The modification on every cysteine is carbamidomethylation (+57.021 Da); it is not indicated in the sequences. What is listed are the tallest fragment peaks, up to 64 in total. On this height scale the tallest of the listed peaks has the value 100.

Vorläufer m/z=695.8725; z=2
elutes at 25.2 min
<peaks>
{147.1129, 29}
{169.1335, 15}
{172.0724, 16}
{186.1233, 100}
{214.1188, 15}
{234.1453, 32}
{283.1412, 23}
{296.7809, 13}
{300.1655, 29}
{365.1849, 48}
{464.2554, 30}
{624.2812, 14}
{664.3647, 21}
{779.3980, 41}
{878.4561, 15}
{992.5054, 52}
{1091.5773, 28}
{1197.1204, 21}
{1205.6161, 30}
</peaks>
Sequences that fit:
1. GKNVNVDSIVMSK 99%
Share of listed intensity explained: 86% | Bonds covered: 10 of 12 | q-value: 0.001
Annotated peaks:
186.1233,b(2)
992.5054,y(9)
365.1849,y(3)
779.3980,y(7)
234.1453,y(2)
464.2554,y(4)
1205.6161,y(11)
300.1655,b(3)
147.1129,y(1)
1091.5773,y(10)
283.1412,b(3)-NH3
664.3647,y(6)
878.4561,y(8)
214.1188,internal NV

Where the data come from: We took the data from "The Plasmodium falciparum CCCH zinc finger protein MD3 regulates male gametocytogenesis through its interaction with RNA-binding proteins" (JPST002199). Recorded for this sample: organism: Plasmodium falciparum. Protein digestion was performed with trypsin. MS2 fragmentation method: HCD.